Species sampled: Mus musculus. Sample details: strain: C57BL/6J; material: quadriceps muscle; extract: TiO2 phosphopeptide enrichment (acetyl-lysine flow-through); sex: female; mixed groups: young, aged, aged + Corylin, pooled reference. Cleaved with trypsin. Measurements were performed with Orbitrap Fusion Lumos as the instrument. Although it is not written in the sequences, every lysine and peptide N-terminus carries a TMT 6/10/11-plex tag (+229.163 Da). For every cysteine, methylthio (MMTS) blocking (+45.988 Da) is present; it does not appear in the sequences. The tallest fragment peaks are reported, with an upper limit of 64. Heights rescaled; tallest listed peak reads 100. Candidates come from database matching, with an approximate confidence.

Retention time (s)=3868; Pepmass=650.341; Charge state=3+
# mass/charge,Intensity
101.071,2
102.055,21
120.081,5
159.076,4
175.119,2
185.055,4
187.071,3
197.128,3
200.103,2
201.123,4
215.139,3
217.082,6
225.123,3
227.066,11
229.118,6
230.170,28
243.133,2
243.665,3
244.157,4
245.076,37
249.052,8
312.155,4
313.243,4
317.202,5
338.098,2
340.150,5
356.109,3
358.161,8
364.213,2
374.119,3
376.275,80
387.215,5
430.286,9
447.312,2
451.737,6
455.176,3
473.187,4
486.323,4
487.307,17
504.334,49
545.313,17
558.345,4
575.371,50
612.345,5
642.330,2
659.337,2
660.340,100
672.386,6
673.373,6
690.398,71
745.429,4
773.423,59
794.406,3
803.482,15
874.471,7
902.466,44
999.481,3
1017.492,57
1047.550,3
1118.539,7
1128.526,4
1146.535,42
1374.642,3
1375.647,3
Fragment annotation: 376.28 = y1 +K; 504.33 = y2 +Q; 575.37 = y3 +A; 690.40 = y4 +D; 803.48 = y5 +L; 1047.55 = y7 +DE; 317.20 = b1 +S; 430.29 = b2 +I; 545.31 = b3 +D; 660.34 = b4 +D; 773.42 = b5 +L; 902.47 = b6 +E; 1017.49 = b7 +D; 1146.54 = b8 +E; 1374.64 = b10 +LD; 486.32 = y2-18; 487.31 = y2-17; 244.16 = y2-17^2+; 558.35 = y3-17; 672.39 = y4-18; 673.37 = y4-17; 642.33 = b4-18; 999.48 = b7-18; 1128.53 = b8-18; 745.43 = a5; 874.47 = a6; 1118.54 = a8; 159.08 = internal DA-28; 187.07 = internal DA; 200.10 = internal AQ; 201.12 = internal ID-28; 215.14 = internal LE-28; 217.08 = internal ED-28; 225.12 = internal LE-18; 227.07 = internal ED-18; 229.12 = internal ID; 243.13 = internal LE; 245.08 = internal ED; 340.15 = internal DLE-18; 356.11 = internal EDE-18; 358.16 = internal DLE; 374.12 = internal EDE; 473.19 = internal DDLE; 101.07 = immonium Q; 102.06 = immonium E; 230.17 = tag ion; 1375.65 = b10 M+1
Suggested sequence: SIDDLEDELDAQK [75%]